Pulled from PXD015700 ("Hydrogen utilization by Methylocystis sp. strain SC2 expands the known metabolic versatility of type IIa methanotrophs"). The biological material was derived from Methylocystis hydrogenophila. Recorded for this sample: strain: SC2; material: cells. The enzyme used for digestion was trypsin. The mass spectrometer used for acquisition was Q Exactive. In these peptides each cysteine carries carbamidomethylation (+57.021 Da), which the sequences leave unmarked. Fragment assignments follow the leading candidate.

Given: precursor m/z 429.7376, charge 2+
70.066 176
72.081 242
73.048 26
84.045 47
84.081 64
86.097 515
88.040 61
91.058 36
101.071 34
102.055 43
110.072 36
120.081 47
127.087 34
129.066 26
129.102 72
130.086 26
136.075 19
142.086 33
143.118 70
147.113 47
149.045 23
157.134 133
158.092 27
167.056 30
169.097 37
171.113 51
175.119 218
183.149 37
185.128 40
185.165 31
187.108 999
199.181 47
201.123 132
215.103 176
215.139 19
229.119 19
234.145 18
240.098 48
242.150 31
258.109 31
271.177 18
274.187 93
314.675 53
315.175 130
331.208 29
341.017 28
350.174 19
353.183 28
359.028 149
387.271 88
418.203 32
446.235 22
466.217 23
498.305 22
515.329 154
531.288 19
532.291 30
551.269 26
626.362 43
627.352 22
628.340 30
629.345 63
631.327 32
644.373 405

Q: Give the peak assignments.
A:
- immonium V, 72.08
- immonium E-H2O, 84.05
- immonium L/I, 86.10
- a1, 88.04
- immonium Q, 101.07
- immonium E, 102.06
- y1-NH3, 158.09
- y1, 175.12
- a2, 187.11
- internal VE-CO, 201.12
- b2, 215.10
- internal VE, 229.12
- internal EQ-H2O, 240.10
- internal QI, 242.15
- internal EQ, 258.11
- y2, 274.19
- y3, 387.27
- y4-NH3, 498.31
- y4, 515.33
- y5-H2O, 626.36
- y5-NH3, 627.35
- y5, 644.37

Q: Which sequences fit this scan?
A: DVEQIVR, 99%

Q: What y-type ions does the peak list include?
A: y1, y2, y3, y4 and y5.